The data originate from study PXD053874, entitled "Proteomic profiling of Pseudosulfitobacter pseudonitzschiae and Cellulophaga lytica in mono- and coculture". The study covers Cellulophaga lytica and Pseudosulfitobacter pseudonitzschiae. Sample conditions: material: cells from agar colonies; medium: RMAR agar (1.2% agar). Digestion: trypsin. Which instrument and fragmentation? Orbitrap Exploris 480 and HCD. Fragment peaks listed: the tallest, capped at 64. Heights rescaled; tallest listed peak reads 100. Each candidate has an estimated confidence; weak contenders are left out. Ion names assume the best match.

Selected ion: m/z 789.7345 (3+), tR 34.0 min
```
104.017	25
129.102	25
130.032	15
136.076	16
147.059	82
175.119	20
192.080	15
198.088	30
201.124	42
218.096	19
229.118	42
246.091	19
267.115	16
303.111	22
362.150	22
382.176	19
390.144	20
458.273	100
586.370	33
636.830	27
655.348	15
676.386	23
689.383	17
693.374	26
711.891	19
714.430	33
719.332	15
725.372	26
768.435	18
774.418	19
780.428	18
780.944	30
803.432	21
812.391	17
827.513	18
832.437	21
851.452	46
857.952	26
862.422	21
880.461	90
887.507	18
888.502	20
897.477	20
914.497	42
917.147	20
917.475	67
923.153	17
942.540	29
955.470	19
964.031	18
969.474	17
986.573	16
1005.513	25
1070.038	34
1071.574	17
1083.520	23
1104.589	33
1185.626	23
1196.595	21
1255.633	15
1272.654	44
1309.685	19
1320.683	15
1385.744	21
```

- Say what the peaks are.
  y1 +R (175.119); y6 (719.332); y8 +HL (969.474); y9 +N (1083.520); y10 +L (1196.595); y11 +L (1309.685); y11^2 (655.348); y12^2 +I (711.891); y13^2 +I (768.435); y15^2 +EE (897.477); y17^2 +SE (1005.513); y18^2 +E (1070.038); b2 +VE (229.118); a2 (201.124)

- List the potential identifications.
  VEESEEEIILLNHLSEEQAR - highly likely